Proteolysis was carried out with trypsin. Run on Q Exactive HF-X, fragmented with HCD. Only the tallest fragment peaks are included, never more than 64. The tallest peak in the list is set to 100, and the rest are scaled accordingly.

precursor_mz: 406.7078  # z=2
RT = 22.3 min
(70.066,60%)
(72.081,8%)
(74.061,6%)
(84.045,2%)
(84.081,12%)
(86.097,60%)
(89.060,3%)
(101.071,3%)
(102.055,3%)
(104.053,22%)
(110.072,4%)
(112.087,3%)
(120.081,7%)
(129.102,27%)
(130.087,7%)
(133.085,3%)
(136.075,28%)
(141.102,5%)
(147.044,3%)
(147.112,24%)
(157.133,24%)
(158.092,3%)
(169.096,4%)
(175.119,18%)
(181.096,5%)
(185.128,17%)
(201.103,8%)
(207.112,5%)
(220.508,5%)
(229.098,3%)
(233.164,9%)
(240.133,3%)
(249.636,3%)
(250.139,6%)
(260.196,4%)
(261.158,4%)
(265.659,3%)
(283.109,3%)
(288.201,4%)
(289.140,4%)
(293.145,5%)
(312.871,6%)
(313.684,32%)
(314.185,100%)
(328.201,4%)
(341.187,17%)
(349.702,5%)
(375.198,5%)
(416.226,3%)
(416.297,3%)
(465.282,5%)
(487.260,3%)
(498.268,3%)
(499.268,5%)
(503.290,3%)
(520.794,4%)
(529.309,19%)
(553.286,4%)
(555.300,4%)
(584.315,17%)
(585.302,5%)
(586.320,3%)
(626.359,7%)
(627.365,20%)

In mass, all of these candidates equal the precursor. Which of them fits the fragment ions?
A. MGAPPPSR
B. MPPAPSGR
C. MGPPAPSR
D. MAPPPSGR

Answer: B
Match counts for b and y ions: 2 for A, 6 for B, 2 for C and 3 for D.

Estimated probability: 0.98
Labelled peaks: 70.07 (imm P), 104.05 (imm M), 175.12 (y1), 584.32 (y6), 341.19 (y7^2), 201.10 (a2), 416.23 (y4), 112.09 (imm R-17), 158.09 (y1-17), 487.26 (y5), 229.10 (b2)